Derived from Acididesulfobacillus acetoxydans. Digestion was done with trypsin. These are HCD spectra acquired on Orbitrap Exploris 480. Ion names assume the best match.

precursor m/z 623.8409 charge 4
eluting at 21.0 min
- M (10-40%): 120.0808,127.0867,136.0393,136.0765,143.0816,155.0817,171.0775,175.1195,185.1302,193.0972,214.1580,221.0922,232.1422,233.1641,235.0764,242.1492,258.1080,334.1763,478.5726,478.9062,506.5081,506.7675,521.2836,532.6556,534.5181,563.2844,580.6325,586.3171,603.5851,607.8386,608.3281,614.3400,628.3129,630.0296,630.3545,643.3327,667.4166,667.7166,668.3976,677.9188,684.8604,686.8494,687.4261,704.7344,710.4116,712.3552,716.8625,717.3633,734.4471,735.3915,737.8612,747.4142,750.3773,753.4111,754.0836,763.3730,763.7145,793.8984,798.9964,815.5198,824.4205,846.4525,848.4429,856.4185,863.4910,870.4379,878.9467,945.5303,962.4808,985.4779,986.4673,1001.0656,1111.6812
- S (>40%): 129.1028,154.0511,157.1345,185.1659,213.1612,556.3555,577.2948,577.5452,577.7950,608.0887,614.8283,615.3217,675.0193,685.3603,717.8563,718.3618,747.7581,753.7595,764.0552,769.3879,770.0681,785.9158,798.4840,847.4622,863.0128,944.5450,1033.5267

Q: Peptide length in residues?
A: Residue count: 22.

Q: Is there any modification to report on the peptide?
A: Yes, the peptide is modified: oxidation on M2.

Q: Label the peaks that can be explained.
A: y10 2+ (556.3555); y15 2+ (798.4840); y17 2+ (944.5450); y16 2+ (863.0128); p-CH4SO 4+ isotope (608.0887); p-CH4SO 4+ (607.8386); b2 (235.0764); y12 2+ (677.9188); Y immonium (136.0765); y17 3+ (630.0296); b2-CH4SO (171.0775); y19 3+ (710.4116); y20 3+ (753.4111); y15 3+ (532.6556); y18 2+ (1001.0656); y10 (1111.6812); y13 2+ (734.4471); y18 3+ (667.7166); y1 (175.1195); y7 (815.5198)

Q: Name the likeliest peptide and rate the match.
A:
1) SM(ox)EQIYEGAIKDPAKQGTKLLR	0.99